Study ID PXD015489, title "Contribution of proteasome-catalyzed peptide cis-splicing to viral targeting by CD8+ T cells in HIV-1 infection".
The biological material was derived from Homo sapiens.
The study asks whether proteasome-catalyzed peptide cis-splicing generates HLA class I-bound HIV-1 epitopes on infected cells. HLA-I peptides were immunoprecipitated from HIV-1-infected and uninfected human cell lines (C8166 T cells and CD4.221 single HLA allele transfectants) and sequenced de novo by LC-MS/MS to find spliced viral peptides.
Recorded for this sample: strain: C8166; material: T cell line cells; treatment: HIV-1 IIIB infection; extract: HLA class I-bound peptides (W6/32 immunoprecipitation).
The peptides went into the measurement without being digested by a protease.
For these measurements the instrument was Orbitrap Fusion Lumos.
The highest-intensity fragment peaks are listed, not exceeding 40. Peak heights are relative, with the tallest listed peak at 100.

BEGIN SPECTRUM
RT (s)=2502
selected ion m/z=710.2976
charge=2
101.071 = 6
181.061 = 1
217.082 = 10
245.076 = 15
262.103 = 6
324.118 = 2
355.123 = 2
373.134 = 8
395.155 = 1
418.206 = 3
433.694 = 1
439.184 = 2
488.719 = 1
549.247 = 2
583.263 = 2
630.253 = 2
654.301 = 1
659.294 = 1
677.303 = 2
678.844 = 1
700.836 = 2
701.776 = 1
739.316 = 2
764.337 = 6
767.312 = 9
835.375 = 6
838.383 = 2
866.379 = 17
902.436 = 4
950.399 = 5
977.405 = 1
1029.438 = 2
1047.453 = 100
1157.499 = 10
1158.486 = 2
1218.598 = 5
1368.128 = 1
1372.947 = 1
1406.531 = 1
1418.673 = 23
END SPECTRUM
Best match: DEQPDASQMHVY
Certainty: 0.99
Mass error: +2.4 ppm | Intensity explained: 67% | Bond coverage: 8 of 11 | From protein: FERM and PDZ domain-containing protein 2 (FRMPD2, Q68DX3) | Protein positions: 96-107 | Species: Homo sapiens
Peak annotations: 101.071 [Q immonium]; 217.082 [a2]; 245.076 [b2]; 355.123 [b3-H2O]; 373.134 [b3]; 418.206 [y3]; 549.247 [y4]; 630.253 [int(PDASQM)]; 677.303 [y5]; 701.776 [p-NH3++]; 764.337 [y6]; 835.375 [y7]; 950.399 [y8]; 1029.438 [y9-H2O]; 1047.453 [y9]; 1157.499 [y10-H2O]; 1158.486 [y10-NH3]